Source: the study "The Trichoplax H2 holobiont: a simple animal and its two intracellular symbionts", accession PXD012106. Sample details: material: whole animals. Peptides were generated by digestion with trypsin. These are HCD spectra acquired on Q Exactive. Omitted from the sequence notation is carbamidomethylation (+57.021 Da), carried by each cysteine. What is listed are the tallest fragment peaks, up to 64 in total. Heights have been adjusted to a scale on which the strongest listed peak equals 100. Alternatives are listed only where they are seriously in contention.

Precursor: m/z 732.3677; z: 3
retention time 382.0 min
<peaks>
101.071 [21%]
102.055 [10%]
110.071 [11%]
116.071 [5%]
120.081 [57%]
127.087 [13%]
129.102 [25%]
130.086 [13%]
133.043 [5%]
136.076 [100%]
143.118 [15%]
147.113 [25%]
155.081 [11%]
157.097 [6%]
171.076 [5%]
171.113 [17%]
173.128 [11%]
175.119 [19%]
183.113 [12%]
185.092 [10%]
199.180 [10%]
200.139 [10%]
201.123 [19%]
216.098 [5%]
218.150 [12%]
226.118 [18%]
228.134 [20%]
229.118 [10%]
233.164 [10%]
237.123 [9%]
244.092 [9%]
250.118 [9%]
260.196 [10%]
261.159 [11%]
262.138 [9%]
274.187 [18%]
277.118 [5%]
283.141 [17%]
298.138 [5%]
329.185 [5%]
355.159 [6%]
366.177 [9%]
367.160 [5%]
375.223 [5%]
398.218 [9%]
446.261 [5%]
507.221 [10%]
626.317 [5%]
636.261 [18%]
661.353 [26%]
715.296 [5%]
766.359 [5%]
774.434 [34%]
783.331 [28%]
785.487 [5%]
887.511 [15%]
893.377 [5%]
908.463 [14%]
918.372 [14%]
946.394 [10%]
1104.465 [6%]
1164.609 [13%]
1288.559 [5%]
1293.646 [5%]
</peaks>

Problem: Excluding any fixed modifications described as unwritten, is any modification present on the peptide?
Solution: Nope.

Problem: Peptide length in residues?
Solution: It has 20 residues.

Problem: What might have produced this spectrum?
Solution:
  QVSSSNEADINYLLSQALDK: very strong, 99%

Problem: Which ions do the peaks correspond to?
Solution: 147.113: y1, 262.138: y2, 375.223: y3, 446.261: y4, 661.353: y6, 774.434: y7, 887.511: y8, 1164.609: y10, 228.134: b2, 918.372: b9, 129.102: y1-18, 130.086: y1-17, 298.138: b3-17, 715.296: b7-17, 101.071: a1, 200.139: a2, 102.055: immonium E, 136.076: immonium Y
Probable second peptide in the scan: GPQLFHLDPSGTYFECEAK [z=3] - 155.081: b2, 218.150: y2, 283.141: b3, 507.221: y4, 636.261: y5, 783.331: y6, 908.463: b8, 946.394: y7, 1104.465: y9